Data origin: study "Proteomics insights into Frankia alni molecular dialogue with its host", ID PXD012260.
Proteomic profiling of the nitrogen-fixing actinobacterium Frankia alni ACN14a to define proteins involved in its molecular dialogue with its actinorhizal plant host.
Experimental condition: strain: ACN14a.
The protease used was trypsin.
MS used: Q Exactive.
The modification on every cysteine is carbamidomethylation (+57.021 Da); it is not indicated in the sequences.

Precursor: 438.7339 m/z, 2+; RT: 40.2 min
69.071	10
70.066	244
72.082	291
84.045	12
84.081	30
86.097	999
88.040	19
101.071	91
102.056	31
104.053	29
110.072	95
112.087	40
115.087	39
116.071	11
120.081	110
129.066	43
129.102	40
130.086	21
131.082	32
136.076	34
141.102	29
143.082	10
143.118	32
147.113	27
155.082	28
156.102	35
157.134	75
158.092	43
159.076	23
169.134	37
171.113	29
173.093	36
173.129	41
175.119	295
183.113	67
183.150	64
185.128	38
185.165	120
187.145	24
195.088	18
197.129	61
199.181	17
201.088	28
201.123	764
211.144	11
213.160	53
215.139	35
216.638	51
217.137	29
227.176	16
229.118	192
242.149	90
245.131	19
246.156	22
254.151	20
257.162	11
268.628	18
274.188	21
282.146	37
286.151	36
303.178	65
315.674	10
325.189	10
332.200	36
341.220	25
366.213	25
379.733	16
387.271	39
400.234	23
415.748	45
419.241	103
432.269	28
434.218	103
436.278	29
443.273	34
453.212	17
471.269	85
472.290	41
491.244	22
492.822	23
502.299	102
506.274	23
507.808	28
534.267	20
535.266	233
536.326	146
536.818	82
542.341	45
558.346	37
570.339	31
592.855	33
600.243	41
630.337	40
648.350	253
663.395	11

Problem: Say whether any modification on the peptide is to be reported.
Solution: No, none to report.

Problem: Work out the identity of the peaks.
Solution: 86.097 imm L/I, 88.040 a1, 101.071 GA-28 internal, 104.053 imm M, 112.087 imm R-17, 129.066 GA internal, 158.092 y1-17, 175.119 y1, 187.145 LT-28 internal, 197.129 LT-18 internal, 199.181 IL-28 internal, 201.123 a2, 215.139 LT internal, 227.176 IL internal, 229.118 b2, 246.156 y2, 286.151 y3-17, 303.178 y3, 315.674 y6-18^2, 434.218 y4, 535.266 y5, 630.337 y6-18, 648.350 y6

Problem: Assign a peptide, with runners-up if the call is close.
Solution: DILTMGAR
Assignment confidence: high, 90%
Lower-ranked matches: DLAAMTVR - very low, 5%
More than one sequence is compatible with the scan.

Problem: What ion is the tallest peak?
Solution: That's imm L/I at m/z 86.097, in other words the immonium ion of leucine or isoleucine.